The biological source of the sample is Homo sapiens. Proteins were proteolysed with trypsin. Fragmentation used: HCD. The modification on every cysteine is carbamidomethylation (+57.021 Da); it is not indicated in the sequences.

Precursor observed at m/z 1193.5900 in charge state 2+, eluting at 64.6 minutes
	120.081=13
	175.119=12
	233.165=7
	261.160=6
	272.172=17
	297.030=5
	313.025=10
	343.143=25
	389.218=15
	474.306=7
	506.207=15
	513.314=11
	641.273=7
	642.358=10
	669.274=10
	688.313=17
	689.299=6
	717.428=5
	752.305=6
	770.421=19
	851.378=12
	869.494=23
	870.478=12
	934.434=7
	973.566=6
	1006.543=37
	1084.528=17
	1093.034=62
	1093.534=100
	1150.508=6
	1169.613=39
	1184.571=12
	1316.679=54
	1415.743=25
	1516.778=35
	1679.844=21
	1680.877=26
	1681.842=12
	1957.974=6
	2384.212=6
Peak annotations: 175.119 is y1 +R, 272.172 is y2 +P, 513.314 is y4 +QL, 642.358 is y5 +E, 770.421 is y6 +Q, 869.494 is y7 +V, 1006.543 is y8 +H, 1169.613 is y9 +Y, 1316.679 is y10 +F, 1415.743 is y11 +V, 1516.778 is y12 +T, 1679.844 is y13 +Y, 1093.034 is y17²⁺, 1084.528 is y17-NH3²⁺, 688.313 is b6-H2O, 689.299 is b6-NH3, 851.378 is b7-H2O, 1184.571 is p-NH3²⁺, 343.143 is int PMN, 506.207 is int PMNY, 669.274 is int PMNYY, 120.081 is F immonium, 1093.534 is y17²⁺ 13C
Proposed sequence: SLPMNYYTVFYHVQEQLPR at M+1 (fairly confident, 90%)
PTMs: none
Bond coverage: 13 of 18
Observed mass: 2385.165 Da (M+1 peak)